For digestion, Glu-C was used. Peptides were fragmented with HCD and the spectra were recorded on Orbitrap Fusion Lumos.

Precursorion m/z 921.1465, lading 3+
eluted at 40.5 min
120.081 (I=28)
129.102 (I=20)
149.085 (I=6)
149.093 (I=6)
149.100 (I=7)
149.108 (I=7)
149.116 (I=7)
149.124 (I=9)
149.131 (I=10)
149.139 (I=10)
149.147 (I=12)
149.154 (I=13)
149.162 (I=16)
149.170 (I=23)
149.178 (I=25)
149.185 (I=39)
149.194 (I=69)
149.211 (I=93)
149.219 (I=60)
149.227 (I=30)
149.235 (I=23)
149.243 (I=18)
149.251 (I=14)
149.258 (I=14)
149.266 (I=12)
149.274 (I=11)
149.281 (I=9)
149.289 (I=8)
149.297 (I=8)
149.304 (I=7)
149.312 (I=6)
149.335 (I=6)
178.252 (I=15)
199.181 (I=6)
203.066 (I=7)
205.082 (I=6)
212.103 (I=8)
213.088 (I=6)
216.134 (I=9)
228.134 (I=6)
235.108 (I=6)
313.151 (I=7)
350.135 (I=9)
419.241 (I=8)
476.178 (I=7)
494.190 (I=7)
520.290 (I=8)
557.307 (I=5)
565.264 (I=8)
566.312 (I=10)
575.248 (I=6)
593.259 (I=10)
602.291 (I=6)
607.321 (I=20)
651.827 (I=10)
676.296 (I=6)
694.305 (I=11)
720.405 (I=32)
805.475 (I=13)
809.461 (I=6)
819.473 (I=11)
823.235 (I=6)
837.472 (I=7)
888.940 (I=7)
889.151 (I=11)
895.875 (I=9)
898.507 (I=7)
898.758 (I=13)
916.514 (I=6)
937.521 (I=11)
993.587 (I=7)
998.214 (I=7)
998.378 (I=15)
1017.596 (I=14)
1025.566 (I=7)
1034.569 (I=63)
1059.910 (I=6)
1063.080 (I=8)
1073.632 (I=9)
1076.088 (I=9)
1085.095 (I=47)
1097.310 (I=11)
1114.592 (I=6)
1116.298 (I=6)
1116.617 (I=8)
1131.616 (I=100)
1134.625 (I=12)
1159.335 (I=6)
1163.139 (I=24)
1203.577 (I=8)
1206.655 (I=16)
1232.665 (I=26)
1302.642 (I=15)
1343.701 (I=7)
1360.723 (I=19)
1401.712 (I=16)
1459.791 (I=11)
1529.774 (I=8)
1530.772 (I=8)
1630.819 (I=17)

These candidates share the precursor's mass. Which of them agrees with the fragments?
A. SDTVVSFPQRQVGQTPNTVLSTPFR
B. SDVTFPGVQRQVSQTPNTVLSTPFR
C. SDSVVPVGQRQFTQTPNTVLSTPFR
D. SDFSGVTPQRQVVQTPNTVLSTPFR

Result: D, SDFSGVTPQRQVVQTPNTVLSTPFR.

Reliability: secure
Peak labels: y3 (419.241); y4 (520.290); y5 (607.321); y6 (720.405); y7 (819.473); y9 (1034.569); y10 (1131.616); y10 2+ (566.312); y11 (1232.665); y12 (1360.723); y13 (1459.791); y19 2+ (1085.095); y20 2+ (1134.625); y21 2+ (1163.139); y22 2+ (1206.655); b2 (203.066); b3 (350.135); b5 (494.190); b6 (593.259); b7 (694.305); b11 (1203.577); b11 2+ (602.291); b12 (1302.642); b12 2+ (651.827); b13 (1401.712); b14 (1529.774); b15 (1630.819); y10-NH3 (1114.592); y10-H2O 2+ (557.307); y12-NH3 (1343.701); y18-H2O 2+ (1025.566); y19-H2O 2+ (1076.088); b5-H2O (476.178); b6-H2O (575.248); b7-H2O (676.296); a6 (565.264); internal PN (212.103); internal QV (228.134); internal FS (235.108); internal TPN (313.151); imm. F (120.081); b14 M+1 (1530.772)